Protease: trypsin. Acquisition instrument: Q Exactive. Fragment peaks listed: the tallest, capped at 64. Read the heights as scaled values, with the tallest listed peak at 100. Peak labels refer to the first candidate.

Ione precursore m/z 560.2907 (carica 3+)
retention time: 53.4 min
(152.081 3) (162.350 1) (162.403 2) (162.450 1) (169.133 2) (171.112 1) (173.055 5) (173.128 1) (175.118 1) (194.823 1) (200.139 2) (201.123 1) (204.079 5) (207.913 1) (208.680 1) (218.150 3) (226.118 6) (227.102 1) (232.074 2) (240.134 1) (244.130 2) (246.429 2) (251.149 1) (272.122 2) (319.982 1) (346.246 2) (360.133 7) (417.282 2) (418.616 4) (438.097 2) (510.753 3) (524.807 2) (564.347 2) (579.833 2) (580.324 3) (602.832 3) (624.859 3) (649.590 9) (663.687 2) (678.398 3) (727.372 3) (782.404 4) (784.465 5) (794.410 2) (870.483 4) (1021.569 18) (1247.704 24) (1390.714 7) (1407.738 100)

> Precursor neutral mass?
1677.850 Da, the result of (m/z minus 1.00728) times 3.

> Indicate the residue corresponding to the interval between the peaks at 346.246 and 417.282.
The two peaks differ by 71.036; this matches alanine (A), residue mass 71.037.

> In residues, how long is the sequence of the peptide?
The peptide has 15 residues.

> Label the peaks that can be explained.
  218.150 y2 +AK
  346.246 y3 +K
  417.282 y4 +A
  564.347 y5 +F
  678.398 y6 +N
  524.807 y9(2+) +IEK
  1247.704 y11 +AQ
  1407.738 y12 +C[Carbamidomethyl]
  782.404 y14(2+) +GV
  173.055 b2 +DG
  272.122 b3 +V
  200.139 y2-18
  201.123 y2-17
  579.833 y10-18(2+)
  580.324 y10-17(2+)
  1390.714 y12-17
  244.130 a3
  204.079 internal C[Carbamidomethyl]A-28
  232.074 internal C[Carbamidomethyl]A
  360.133 internal C[Carbamidomethyl]AQ

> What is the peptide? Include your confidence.
DGVC[Carbamidomethyl]AQIEKNFAKAK [almost certain]

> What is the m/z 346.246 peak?
m/z 346.246 is assigned as y3, that is, the last 3 residues (KAK), charge 1+.

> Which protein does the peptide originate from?
CaM kinase-like vesicle-associated protein (LOC113095890, A0A6P6P776, Carassius auratus), residues 298 to 312 (other genes whose proteins hold it: 1).